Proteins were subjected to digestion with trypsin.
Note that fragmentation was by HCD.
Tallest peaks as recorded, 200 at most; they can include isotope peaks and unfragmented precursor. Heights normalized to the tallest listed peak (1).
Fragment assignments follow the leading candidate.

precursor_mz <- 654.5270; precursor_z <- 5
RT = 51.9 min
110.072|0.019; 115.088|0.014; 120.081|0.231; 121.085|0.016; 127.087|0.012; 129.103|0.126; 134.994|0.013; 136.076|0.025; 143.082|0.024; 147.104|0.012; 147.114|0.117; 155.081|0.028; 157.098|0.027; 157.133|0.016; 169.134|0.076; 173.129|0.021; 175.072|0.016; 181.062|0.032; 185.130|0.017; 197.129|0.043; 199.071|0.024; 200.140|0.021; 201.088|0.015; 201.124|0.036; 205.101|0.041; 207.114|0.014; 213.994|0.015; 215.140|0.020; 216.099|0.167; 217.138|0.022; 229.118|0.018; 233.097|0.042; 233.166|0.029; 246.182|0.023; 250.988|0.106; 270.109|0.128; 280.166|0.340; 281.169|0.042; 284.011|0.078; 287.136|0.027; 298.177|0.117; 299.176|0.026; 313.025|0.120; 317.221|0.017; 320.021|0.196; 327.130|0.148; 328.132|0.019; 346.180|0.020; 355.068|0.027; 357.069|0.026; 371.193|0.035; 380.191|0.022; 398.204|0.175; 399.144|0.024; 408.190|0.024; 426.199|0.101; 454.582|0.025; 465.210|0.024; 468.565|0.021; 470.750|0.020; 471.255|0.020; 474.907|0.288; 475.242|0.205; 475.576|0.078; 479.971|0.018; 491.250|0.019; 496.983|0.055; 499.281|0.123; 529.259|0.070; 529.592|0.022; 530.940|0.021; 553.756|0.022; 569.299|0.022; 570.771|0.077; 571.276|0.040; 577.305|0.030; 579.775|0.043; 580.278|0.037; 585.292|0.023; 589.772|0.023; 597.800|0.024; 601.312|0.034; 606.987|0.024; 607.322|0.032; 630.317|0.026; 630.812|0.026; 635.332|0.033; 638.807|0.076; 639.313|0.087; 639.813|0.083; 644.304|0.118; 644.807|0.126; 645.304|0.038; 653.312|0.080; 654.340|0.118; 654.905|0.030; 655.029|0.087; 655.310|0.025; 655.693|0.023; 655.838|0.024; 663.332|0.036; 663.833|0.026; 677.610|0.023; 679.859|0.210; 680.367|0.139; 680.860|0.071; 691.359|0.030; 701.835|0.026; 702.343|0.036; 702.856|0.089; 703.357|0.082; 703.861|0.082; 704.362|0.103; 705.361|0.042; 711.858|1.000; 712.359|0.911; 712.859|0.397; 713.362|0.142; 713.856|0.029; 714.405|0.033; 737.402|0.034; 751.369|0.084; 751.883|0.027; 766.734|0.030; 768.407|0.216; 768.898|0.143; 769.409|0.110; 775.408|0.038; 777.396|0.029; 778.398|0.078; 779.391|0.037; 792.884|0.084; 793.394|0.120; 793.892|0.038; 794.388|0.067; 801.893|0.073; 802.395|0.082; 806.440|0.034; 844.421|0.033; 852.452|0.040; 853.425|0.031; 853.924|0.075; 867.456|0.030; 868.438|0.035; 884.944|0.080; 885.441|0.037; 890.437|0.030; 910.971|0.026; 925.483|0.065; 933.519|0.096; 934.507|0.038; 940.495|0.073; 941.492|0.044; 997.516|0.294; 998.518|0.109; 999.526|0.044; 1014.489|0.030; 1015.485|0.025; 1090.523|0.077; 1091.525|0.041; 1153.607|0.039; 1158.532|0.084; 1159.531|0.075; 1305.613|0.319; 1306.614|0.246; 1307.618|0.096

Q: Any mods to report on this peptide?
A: Yes. To report: oxidation on M27.

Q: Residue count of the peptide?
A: Residue count: 31.

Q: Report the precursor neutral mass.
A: A neutral mass of 3267.599 Da follows from (m/z − 1.00728) × 5.

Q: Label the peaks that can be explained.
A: 147.11 y1 | 246.18 y2 | 317.22 y3 | 601.31 y5 | 714.41 y6 | 940.50 y8 | 470.75 y8^2 | 997.52 y9 | 1153.61 y11 | 577.31 y11^2 | 663.33 y13^2 | 711.86 y14^2 | 474.91 y14^3 | 768.41 y15^2 | 704.36 y20^3 | 216.10 b2 | 287.14 b3 | 1014.49 b9 | 1158.53 b11 | 579.78 b11^2 | 1305.61 b12 | 701.84 b13^2 | 751.37 b14^2 | 801.89 b15^2 | 129.10 y1-18 | 933.52 y9-64 | 679.86 y14-64^2 | 702.86 y14-18^2 | 199.07 b2-17 | 270.11 b3-17 | 570.77 b11-18^2 | 644.30 b12-18^2 | 792.88 b15-18^2 | 127.09 PG-28 internal | 155.08 PG internal | 157.10 GV internal | 169.13 PV-28 internal | 173.13 VT-28 internal | 197.13 PV internal | 201.09 AE internal | 201.12 VT internal | 205.10 TM-28 internal | 229.12 VE internal | 233.10 TM internal | 280.17 PVT-18 internal | 298.18 PVT internal | 327.13 PGDG internal | 346.18 TML internal | 426.20 PGDGV internal | 110.07 immonium H | 120.08 immonium F | 121.09 immonium F iso1 | 281.17 PVT-18 internal iso1 | 328.13 PGDG internal iso1 | 471.26 y8^2 iso1 | 475.24 y14^3 iso1 | 475.58 y14^3 iso2 | 571.28 b11-18^2 iso1 | 580.28 b11^2 iso1 | 644.81 b12-18^2 iso1 | 645.30 b12-18^2 iso2 | 663.83 y13^2 iso1 | 680.37 y14-64^2 iso1 | 703.36 y14-18^2 iso1 | 703.86 y14-18^2 iso2 | 712.36 y14^2 iso1 | 712.86 y14^2 iso2 | 713.36 y14^2 iso3 | 802.40 b15^2 iso1 | 941.49 y8 iso1 | 998.52 y9 iso1 | 999.53 y9 iso2 | 1015.49 b9 iso1 | 1159.53 b11 iso1 | 1306.61 b12 iso1 | 1307.62 b12 iso2

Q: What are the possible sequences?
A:
* SQAEDVRVEGSFPVTMLPGDGVGPELM[Oxidation]HAVK	secure

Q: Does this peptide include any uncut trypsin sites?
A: The peptide has 1, after R7.

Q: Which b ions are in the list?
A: b2, b3, b9, b11, b12, b13, b14 and b15.

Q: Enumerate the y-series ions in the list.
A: y1, y2, y3, y5, y6, y8, y9, y11, y13, y14, y15 and y20.

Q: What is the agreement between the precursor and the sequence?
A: Calculation gives m/z 654.5254, hence an error of +2.5 ppm.